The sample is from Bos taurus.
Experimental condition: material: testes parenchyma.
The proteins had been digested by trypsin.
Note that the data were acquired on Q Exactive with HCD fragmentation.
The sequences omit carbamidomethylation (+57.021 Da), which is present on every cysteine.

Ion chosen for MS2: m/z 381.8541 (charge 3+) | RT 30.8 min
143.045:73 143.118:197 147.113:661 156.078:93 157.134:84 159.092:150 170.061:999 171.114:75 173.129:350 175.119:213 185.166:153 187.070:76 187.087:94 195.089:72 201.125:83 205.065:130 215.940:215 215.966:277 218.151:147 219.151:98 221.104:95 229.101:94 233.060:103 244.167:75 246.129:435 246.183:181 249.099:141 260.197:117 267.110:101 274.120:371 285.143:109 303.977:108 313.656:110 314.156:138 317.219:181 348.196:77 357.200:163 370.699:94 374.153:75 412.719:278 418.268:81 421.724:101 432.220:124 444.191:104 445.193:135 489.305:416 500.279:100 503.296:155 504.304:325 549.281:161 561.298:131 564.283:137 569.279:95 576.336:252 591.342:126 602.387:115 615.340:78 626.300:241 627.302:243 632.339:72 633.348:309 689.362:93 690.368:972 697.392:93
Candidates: {"DWEHSQTLK": "95%"}
Mods: none
Chemical formula: C50H74N14O17
Calculated mass: 1142.5356 Da
Precursor mass error: +4.2 ppm
Matched intensity: 22%
Backbone bonds with an ion: 6 of 8
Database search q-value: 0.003
Protein: Macrophage scavenger receptor types I and II (MSR1, P21758)
Observed mass: 1142.540 Da
Residues whose order the peaks leave open: D1-W2, Q6-T7
Assigned peaks:
| m/z | ion |
|---|---|
| 147.11 | y1 |
| 159.09 | immonium W |
| 260.20 | y2 |
| 274.12 | a2 |
| 348.20 | y6-H2O++ |
| 357.20 | y6++ |
| 412.72 | y7-H2O++ |
| 421.72 | y7++ |
| 489.31 | y4 |
| 576.34 | y5 |